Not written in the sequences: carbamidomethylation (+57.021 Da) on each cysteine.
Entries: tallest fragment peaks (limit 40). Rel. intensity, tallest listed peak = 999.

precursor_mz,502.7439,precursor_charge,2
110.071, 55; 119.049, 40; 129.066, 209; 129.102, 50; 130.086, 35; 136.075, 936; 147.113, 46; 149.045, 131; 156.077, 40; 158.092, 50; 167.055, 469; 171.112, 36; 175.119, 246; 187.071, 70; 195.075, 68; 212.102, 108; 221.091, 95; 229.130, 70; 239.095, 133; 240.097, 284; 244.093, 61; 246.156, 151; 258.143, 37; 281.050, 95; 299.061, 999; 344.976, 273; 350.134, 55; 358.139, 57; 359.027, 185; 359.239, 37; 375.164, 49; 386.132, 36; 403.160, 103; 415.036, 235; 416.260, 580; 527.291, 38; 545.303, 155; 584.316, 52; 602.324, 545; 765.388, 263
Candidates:
#1 [-17.0265]-QQYGEGLAR, probability 0.99
PTMs: cyclisation to pyroglutamate on the N-terminus; Formula: C43H65N13O15; Calculated mass: 1003.4723 Da; Precursor mass error: +0.9 ppm; Explained intensity: 56%; Precursor neutral mass: 1003.473 Da
Peaks accounted for:
y1 +R: 175.119
y2 +A: 246.156
y3 +L: 359.239
y4 +G: 416.260
y5 +E: 545.303
y6 +G: 602.324
y7 +Y: 765.388
b2 +[-17.0265]-QQ: 240.097
b3 +Y: 403.160
y1-NH3: 158.092
y2-NH3: 229.130
y5-H2O: 527.291
y6-H2O: 584.316
b3-NH3: 386.132
a2: 212.102
a3: 375.164
int GL: 171.112
int GE: 187.071
int YG: 221.091
int GEG: 244.093
int YGE: 350.134
imm. Y: 136.075

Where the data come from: The peptides result from digestion with trypsin. Instrument = Q Exactive; fragmentation = HCD.